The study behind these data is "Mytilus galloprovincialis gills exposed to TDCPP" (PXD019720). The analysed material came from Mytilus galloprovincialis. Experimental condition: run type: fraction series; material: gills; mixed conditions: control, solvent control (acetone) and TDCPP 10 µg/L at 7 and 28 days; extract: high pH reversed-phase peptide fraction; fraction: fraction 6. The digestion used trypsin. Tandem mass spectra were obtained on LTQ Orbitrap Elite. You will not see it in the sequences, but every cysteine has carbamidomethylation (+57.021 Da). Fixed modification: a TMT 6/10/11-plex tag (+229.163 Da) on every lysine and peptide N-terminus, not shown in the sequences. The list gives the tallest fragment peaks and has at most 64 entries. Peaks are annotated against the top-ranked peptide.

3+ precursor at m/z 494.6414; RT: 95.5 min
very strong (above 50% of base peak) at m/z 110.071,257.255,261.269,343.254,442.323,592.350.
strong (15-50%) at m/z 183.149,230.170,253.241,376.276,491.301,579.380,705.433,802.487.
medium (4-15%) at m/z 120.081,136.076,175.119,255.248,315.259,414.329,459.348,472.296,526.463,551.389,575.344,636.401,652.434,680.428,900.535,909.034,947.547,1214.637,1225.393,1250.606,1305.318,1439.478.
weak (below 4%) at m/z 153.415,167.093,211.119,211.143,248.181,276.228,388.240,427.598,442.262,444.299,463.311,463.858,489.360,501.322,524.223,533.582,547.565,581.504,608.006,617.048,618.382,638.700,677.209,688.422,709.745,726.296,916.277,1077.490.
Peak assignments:
110.071 → imm H
442.323 → b2
592.350 → y3
343.254 → b1
376.276 → y1
802.487 → y5
230.170 → tag ion
705.433 → y4
579.380 → b3
491.301 → y2
183.149 → internal-PL-28
315.259 → a1
551.389 → a3
680.428 → b4
652.434 → a4
414.329 → a2
211.143 → internal-PL
Suggested sequence: LVHTPLTDK
How sure: confident, 99%
Runners-up: none close
Molecular formula: C62[13C]8H118N14[15N]2O18 | Explained intensity: 63% | Bonds covered: 8 of 8 | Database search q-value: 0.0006 | Precursor neutral mass: 1480.902 Da | Order not fixed by the main ion series: none